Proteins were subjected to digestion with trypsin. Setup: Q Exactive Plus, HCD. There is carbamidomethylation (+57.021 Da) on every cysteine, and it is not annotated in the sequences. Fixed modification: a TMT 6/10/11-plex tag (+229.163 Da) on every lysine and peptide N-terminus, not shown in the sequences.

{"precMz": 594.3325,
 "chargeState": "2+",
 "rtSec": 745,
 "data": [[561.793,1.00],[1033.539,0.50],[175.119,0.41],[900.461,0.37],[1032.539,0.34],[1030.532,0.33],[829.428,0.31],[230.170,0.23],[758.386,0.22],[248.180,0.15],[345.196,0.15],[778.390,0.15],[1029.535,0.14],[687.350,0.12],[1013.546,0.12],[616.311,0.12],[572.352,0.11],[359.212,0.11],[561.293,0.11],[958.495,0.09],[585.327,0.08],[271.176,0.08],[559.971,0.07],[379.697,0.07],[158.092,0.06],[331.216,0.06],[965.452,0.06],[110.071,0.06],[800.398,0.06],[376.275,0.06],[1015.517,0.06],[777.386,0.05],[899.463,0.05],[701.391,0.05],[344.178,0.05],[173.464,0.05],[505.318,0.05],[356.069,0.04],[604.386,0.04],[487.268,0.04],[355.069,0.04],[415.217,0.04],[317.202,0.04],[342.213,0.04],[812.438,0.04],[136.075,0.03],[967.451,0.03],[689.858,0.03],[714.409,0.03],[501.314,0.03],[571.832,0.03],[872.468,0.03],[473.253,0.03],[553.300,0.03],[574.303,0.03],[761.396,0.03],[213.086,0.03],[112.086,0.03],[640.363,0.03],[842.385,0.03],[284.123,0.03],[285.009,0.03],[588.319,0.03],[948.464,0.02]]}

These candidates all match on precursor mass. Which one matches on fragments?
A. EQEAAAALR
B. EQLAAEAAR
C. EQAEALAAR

A, that is, EQEAAAALR.

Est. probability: 0.99
Interpreted peaks: 175.119: y1, 501.314: y5, 572.352: y6, 701.391: y7, 359.212: b1, 487.268: b2, 616.311: b3, 687.350: b4, 758.386: b5, 829.428: b6, 900.461: b7, 1013.546: b8, 158.092: y1-NH3, 271.176: y2-NH3, 342.213: y3-NH3, 331.216: a1, 588.319: a3, 872.468: a7, 585.327: prec-H2O++, 112.086: immonium R-NH3, 230.170: whole tag